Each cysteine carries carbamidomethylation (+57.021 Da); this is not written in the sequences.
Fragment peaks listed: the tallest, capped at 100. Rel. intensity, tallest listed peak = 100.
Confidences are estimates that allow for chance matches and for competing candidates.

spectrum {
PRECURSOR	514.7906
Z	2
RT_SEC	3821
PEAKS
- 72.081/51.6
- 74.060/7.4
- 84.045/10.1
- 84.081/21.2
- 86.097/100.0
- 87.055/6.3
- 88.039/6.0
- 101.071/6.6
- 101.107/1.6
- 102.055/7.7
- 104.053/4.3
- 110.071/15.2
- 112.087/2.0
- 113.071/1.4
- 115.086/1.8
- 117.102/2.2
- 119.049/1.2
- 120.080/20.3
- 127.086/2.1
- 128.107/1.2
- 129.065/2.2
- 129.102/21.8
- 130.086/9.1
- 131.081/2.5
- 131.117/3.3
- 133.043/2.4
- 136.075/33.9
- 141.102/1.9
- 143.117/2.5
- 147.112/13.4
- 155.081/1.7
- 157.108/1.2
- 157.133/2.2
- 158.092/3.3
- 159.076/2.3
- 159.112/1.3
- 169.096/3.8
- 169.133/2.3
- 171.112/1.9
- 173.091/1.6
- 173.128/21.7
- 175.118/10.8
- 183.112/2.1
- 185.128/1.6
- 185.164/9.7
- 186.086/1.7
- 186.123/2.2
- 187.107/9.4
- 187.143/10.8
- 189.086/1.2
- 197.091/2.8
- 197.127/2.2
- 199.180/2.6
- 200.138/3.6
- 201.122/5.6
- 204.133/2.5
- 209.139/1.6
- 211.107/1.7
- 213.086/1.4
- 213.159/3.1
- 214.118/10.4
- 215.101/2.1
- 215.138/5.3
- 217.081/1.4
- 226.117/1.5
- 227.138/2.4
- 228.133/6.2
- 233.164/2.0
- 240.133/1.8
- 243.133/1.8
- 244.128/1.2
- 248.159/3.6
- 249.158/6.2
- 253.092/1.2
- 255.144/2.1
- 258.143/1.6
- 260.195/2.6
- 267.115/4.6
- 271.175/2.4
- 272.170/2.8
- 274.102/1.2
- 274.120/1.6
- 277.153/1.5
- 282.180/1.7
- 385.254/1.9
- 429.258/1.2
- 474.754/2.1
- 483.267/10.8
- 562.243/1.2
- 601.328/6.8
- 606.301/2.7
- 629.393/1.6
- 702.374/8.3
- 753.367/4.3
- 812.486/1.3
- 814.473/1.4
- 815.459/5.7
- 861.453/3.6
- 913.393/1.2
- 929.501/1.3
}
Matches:
- VNLTSELPR: 99%
Modified residues: none
Molecular formula: C44H77N13O15
Theoretical neutral mass: 1027.5662 Da
Precursor error: +0.4 ppm
Share of listed intensity explained: 40%
From protein: Isoleucine--tRNA ligase, mitochondrial (IARS2, A0A671VXN5)
Species: Sparus aurata
Precursor neutral mass: 1027.567 Da
Order taken from the database: S5-E6
Peak labels:
86.097  Imm-L/I
72.081  Imm-V
175.118  y1
214.118  b2
84.045  Imm-E-H2O
702.374  y6
102.055  Imm-E
74.060  Imm-T
601.328  y5
87.055  Imm-N
815.459  y7
158.092  y1-NH3
197.091  b2-NH3
272.170  y2
186.123  a2
255.144  y2-NH3
112.087  Imm-R-NH3
385.254  y3
929.501  y8
157.108  y1-H2O

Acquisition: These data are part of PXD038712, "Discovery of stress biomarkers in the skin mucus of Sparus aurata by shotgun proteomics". The sample is from Sparus aurata. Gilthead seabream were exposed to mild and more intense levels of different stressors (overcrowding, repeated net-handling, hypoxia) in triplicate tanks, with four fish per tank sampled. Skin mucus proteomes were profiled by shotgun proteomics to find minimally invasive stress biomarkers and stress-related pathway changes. Recorded for this sample: material: skin mucus; treatment: hypoxia. The peptides result from digestion with trypsin. For these measurements the instrument was Q Exactive.